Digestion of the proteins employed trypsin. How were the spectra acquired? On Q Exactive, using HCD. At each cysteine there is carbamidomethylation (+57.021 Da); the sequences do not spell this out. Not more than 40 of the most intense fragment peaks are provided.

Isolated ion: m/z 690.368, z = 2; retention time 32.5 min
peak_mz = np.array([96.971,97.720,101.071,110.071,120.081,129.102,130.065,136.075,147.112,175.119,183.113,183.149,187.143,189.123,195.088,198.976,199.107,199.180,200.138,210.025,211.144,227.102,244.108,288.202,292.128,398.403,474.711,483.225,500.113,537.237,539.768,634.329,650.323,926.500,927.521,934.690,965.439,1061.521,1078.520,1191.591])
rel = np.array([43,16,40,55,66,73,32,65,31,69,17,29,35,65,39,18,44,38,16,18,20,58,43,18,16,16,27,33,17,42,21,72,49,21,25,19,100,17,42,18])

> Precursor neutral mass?
1378.721 Da [(m/z − 1.00728) × 2].

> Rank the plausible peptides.
GHLDNISNNLLIG
Reliability: confident, 99%

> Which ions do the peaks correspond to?
  110.071 imm(H)
  189.123 y2
  195.088 b2
  474.711 b9-17^2
  483.225 b9^2
  537.237 b5
  539.768 b10^2
  650.323 b6
  965.439 b9
  1078.520 b10
  1191.591 b11

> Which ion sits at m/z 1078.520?
m/z 1078.520 represents b10, namely the first 10 residues (GHLDNISNNL), charge 1+.